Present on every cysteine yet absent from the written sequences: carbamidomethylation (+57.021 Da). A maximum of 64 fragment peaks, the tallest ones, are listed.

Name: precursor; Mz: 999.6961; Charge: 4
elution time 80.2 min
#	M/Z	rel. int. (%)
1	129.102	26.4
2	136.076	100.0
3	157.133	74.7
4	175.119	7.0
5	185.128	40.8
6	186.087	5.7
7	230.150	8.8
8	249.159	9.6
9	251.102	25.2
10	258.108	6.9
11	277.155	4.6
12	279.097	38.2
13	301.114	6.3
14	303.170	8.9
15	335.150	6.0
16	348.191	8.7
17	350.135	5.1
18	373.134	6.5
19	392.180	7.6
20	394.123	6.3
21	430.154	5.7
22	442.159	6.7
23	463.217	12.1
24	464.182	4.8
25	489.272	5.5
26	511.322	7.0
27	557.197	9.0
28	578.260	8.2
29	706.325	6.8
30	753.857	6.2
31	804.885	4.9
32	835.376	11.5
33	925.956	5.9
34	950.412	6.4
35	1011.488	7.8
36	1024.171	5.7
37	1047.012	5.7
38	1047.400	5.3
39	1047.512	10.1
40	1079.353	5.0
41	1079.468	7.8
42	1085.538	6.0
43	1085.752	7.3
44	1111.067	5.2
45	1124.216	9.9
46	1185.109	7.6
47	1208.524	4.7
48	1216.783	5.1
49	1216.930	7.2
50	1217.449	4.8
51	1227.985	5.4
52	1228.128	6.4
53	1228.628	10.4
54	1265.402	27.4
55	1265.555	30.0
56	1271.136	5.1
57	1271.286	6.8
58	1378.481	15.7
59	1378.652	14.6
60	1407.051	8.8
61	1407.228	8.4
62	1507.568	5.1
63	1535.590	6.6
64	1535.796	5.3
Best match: ALYDYDGQEQDELSFKAGDELTKLGEEDEQGWCR via the M+1 peak
Probability: 60%
Other possibilities: none in contention
Measured neutral mass: 3994.755 Da (M+1 peak)
Assigned peaks:
- 136.076: immonium Y
- 157.133: a2
- 185.128: b2
- 463.217: b4
- 348.191: b3
- 392.180: internal LYD
- 175.119: y1
- 442.159: internal YDY
- 373.134: internal EQD
- 301.114: internal DGQ
- 394.123: internal DYD
- 335.150: y2
- 430.154: internal DGQE

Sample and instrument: The biological source of the sample is Homo sapiens. The sample: clinical group: histologically normal; time: adult; material: frontal cortex; extract: basic reversed-phase peptide fractionation; method: basic reversed-phase fractionation, LTQ Orbitrap Elite; fraction: 23. Enzyme: trypsin. Ions fragmented via HCD.